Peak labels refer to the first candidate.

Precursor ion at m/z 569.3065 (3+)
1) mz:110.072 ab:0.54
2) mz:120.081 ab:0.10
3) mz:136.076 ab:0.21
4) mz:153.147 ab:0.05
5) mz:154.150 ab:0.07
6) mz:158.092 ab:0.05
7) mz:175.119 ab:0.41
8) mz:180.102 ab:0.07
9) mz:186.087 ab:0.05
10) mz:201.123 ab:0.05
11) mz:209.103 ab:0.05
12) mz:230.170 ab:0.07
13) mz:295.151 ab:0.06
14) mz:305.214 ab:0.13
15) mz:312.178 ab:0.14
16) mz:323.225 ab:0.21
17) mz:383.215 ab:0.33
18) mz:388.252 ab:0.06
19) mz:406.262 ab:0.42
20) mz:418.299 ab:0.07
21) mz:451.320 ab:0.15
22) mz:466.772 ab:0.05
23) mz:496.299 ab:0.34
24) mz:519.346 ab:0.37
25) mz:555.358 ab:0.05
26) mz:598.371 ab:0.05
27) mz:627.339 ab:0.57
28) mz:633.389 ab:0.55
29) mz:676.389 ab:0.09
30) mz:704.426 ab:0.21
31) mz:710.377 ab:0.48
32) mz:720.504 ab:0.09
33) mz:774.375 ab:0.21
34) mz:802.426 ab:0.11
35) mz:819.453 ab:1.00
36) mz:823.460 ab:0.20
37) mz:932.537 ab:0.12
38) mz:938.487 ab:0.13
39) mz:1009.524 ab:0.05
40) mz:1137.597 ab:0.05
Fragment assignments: 175.119: y1 +R, 312.178: y2 +H, 383.215: y3 +A, 496.299: y4 +L, 627.339: y5 +M, 774.375: y6 +M(ox), 406.262: b1 +(tmtpro)-T, 519.346: b2 +L, 633.389: b3 +N, 704.426: b4 +A, 819.453: b5 +D, 932.537: b6 +L, 158.092: y1-NH3, 295.151: y2-NH3, 710.377: y6-CH4SO, 823.460: y7-CH4SO, 938.487: y8-CH4SO, 1009.524: y9-CH4SO, 802.426: b5-NH3, 186.087: int NA, 209.103: int AH, 110.072: H immonium, 305.214: intact tag
Plausible peptides:
1. (tmtpro)-TLNADLM(ox)MLAHR (95%)
Modified residues: a TMTpro tag on the N-terminus and oxidation on M7 | Formula: C66[13C]7H125N19[15N]2O21S2 | Precursor error: +0.0 ppm | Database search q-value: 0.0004 | Protein match: Laminin subunit alpha-2-like (LOC103060428, A0A9F2WHX4) | Position in protein: 37-48 | Protein's organism: Python bivittatus | Precursor neutral mass: 1704.898 Da | Order taken from the database: none

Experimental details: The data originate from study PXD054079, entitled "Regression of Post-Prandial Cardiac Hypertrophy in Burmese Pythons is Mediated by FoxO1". Derived from Python bivittatus. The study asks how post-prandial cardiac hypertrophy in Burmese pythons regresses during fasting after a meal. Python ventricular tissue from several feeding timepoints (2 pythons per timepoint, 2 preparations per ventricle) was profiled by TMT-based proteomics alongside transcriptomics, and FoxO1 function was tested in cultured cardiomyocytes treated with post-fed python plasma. The sample: material: heart ventricle tissue; mixed: pooled feeding timepoints (TMT multiplex). Peptides were produced with trypsin as the protease. Which instrument? Q Exactive HF-X. Processing: isotope clusters collapsed and converted to charge 1; other peaks left as measured.